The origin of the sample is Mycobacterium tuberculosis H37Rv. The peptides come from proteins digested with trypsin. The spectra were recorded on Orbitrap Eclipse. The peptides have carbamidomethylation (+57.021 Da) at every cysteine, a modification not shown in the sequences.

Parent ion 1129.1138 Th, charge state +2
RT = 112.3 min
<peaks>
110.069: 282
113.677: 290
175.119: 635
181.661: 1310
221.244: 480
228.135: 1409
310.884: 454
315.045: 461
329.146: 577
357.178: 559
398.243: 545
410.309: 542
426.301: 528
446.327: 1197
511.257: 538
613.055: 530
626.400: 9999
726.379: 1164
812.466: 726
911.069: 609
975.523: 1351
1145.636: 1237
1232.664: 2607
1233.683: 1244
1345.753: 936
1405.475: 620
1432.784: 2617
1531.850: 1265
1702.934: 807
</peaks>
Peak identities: y1+ at 175.119 | y6+ at 626.400 | y8+ at 812.466 | y9+ at 975.523 | y11+ at 1145.636 | y12+ at 1232.664 | y13+ at 1345.753 | y14+ at 1432.784 | y15+ at 1531.850 | b2+ at 228.135 | b3+ at 357.178 | b8+ at 726.379 | int QEA at 329.146
Best candidate: VQEAGAGIVSLSGLYADPLGALR, 99%
PTMs: none; Formula: C100H165N27O32; Mass error: +0.7 ppm; Matched intensity: 71%; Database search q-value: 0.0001; Protein match: Transcriptional regulator Rv0485 (Rv0485, P9WKV1); Precursor neutral mass: 2256.213 Da; Stretches of unproven order: V1-Q2, A4-I8, G13-L14, A16-D17, P18-L22